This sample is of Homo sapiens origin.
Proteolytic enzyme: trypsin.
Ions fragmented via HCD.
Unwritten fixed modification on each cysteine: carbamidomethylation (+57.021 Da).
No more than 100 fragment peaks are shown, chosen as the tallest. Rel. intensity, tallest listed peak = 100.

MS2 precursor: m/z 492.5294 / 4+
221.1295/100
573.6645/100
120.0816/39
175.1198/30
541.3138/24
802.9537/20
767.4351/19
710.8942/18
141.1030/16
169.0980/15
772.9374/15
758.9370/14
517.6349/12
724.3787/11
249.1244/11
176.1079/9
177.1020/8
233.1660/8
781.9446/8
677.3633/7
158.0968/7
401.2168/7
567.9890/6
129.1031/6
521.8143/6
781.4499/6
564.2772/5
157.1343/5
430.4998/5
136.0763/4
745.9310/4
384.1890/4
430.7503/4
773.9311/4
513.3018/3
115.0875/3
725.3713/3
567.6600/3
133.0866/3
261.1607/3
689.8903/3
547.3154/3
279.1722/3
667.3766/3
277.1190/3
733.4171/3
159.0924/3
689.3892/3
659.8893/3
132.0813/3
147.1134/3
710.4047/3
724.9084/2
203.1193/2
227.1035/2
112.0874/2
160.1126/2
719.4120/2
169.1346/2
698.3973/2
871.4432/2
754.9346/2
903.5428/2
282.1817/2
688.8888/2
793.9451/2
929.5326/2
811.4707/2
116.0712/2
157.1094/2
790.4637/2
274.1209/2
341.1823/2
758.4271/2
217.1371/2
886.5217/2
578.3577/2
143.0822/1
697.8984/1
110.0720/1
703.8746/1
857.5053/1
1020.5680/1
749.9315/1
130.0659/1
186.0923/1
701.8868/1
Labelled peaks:
y1 +R	175.1198
y3 +PE	401.2168
y4 +Y	564.2772
y5 +I	677.3633
y8++ +FIR	547.3154
y11++ +STR	719.4120
y12+++ +L	517.6349
y13++ +A	811.4707
y13+++	541.3138
y14+++ +P	573.6645
y14++++	430.4998
b2 +TF	249.1244
y1-H2O	157.1094
y3-NH3	384.1890
y7-NH3	929.5326
y10-NH3++	667.3766
y11-H2O++	710.4047
y11-NH3++	710.8942
y12-NH3++	767.4351
y13-NH3++	802.9537
a2	221.1295
int(PA-CO)	141.1030
int(PA)	169.0980
int(PE)	227.1035
int(FI-CO)	233.1660
int(FI)	261.1607
int(PAL)	282.1817
immonium R-NH3	112.0874
immonium F	120.0816
immonium Y	136.0763
y14++++ isotope	430.7503
ID: TFPALSTRFIRIYPER
Estimated confidence: 99%
Modifications: none; Backbone bonds with an ion: 9 of 15; Organism: Homo sapiens